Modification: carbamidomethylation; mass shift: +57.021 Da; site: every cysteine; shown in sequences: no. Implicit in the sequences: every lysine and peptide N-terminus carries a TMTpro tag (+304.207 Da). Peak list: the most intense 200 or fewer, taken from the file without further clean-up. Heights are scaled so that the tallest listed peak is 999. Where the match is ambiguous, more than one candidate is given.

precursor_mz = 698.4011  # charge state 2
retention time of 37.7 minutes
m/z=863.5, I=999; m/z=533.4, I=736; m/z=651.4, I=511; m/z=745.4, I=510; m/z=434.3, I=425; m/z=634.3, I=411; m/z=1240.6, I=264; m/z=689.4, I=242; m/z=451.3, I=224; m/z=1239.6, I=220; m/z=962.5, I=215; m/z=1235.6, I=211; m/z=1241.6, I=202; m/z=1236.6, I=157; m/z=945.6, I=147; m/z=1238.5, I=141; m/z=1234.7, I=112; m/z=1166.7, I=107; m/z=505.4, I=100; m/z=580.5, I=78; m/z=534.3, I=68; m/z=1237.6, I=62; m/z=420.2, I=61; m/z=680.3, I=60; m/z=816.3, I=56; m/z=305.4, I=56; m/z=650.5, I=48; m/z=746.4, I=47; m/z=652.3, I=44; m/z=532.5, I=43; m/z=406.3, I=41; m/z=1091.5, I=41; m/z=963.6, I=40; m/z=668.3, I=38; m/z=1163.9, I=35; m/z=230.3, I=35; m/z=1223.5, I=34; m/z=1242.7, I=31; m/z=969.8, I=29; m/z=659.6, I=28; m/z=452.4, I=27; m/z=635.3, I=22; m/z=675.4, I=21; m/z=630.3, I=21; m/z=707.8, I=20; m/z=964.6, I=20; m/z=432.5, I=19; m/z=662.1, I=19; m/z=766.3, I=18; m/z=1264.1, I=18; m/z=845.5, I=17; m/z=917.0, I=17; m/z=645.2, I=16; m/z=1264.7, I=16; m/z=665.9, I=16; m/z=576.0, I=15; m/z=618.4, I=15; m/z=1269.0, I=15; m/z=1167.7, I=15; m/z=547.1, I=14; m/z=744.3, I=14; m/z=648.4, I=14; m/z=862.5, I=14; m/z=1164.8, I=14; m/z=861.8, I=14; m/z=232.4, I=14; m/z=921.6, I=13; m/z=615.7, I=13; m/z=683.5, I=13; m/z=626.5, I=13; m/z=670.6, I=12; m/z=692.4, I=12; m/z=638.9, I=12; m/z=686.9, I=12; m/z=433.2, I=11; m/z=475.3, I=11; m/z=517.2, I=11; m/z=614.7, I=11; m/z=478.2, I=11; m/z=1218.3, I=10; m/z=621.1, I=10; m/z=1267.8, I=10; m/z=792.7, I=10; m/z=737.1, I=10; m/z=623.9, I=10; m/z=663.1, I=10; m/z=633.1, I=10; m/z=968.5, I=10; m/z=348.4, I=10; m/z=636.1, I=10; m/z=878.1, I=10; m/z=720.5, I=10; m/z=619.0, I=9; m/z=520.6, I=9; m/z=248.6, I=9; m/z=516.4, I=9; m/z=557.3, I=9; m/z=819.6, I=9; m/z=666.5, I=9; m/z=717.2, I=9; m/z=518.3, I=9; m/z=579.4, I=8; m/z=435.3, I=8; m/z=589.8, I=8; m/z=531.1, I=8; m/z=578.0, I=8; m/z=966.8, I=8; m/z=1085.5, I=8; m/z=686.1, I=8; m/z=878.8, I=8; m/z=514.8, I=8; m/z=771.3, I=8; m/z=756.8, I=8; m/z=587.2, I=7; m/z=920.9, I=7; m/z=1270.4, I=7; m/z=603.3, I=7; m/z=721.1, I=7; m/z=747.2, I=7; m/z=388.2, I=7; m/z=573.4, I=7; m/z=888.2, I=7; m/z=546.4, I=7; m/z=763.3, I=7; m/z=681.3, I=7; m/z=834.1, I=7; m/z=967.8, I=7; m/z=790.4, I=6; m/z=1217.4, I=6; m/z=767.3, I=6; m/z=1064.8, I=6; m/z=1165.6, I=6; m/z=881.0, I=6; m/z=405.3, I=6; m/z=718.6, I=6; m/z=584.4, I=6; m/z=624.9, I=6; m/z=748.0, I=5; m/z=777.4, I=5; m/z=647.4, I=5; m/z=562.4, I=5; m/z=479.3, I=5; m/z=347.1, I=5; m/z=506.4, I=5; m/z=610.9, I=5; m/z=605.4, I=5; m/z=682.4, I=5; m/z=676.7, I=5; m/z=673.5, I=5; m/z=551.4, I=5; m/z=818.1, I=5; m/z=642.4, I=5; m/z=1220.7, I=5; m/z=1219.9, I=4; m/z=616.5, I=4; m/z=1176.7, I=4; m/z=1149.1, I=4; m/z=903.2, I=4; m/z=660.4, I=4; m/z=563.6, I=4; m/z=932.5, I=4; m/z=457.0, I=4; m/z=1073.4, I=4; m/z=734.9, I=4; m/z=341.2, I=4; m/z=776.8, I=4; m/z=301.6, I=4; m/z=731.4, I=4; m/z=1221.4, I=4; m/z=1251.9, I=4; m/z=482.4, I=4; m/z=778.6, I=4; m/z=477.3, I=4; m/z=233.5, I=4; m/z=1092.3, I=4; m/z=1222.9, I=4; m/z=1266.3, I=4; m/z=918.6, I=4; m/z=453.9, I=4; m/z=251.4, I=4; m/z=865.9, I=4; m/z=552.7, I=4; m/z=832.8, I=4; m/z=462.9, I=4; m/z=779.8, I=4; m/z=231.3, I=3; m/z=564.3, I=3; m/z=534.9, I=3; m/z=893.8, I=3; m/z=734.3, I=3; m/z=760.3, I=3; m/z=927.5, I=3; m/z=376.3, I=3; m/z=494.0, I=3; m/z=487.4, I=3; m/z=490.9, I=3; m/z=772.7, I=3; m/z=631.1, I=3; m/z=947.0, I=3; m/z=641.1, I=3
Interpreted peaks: 451.3 y1 | 580.5 y2 | 651.4 y3 | 863.5 y5 | 962.5 y6 | 434.3 b1 | 533.4 b2 | 630.3 b3 | 745.4 b4 | 816.3 b5 | 634.3 y3-17 | 406.3 a1 | 505.4 a2 | 945.6 b6 or y6-17 | 689.4 precursor-18^2 | 435.3 b1 isotope | 452.4 y1 isotope | 534.3 b2 isotope | 635.3 y3-17 isotope | 652.3 y3 isotope | 746.4 b4 isotope | 963.6 y6 isotope
Suggested sequence: EVPDAEK
Assignment confidence: 98%
Calculated mass: 1394.7902 Da
Precursor error: -1.9 ppm
Bonds covered: 6 of 6
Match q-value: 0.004
Organism: Homo sapiens

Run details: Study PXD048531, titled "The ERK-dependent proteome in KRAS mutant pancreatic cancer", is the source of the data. Material from Homo sapiens was analysed. Sample details: material: cultured cells; health: pancreatic ductal adenocarcinoma (KRAS mutant); extract: total peptides (global proteome); multiplexed conditions: SCH772984 1 uM vs vehicle (DMSO), 1 h and 24 h; fraction: 8. The sample was digested using trypsin. The peptide ions were fragmented by CID; the mass spectrometer was Orbitrap Fusion Lumos. Fragment tolerance: 0.5 m/z.